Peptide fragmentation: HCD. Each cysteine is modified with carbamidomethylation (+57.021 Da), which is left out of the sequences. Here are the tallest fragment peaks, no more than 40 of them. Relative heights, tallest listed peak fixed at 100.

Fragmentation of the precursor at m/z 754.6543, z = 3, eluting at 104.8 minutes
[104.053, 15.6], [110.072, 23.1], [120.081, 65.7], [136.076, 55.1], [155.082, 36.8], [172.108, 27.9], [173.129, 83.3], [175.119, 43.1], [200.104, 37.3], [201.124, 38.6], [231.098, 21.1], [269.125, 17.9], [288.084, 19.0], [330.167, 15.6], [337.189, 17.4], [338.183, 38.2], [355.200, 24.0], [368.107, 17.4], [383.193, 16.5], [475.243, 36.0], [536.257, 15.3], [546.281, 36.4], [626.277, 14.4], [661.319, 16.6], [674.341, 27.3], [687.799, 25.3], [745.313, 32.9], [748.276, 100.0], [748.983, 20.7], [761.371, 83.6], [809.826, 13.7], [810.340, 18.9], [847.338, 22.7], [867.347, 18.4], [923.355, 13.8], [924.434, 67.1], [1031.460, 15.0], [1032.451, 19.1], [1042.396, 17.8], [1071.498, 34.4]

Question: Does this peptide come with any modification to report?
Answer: Yes, it is modified: deamidation on N8.

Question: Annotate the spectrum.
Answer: y1 +R = 175.12; y2 +Y = 338.18; y3 +H = 475.24; y4 +A = 546.28; y5 +Q = 674.34; y6 +S = 761.37; y7 +Y = 924.43; y8 +F = 1071.50; y8(2+) = 536.26; y11(2+) +GDM = 687.80; y12(2+) +N(deam) = 745.31; y13(2+) +E = 809.83; y14(2+) +D = 867.35; b2 +QA = 200.10; y15-NH3(2+) = 923.36; b3-H2O = 269.13; b4-NH3 = 383.19; b6-H2O = 626.28; b10-H2O = 1042.40; a2 = 172.11; prec-NH3(3+) = 748.98; SL-CO internal = 173.13; SL internal = 201.12; N(deam)GD internal = 288.08; SLE internal = 330.17; imm(M) = 104.05; imm(H) = 110.07; imm(F) = 120.08; imm(Y) = 136.08

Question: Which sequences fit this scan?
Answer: QASLEDEN(deam)GDMFYSQAHYR (99%)

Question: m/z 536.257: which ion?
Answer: The m/z 536.257 peak is y8(2+), meaning the last 8 residues (FYSQAHYR), charge 2+.

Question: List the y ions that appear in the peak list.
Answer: y1, y2, y3, y4, y5, y6, y7, y8, y11, y12, y13 and y14.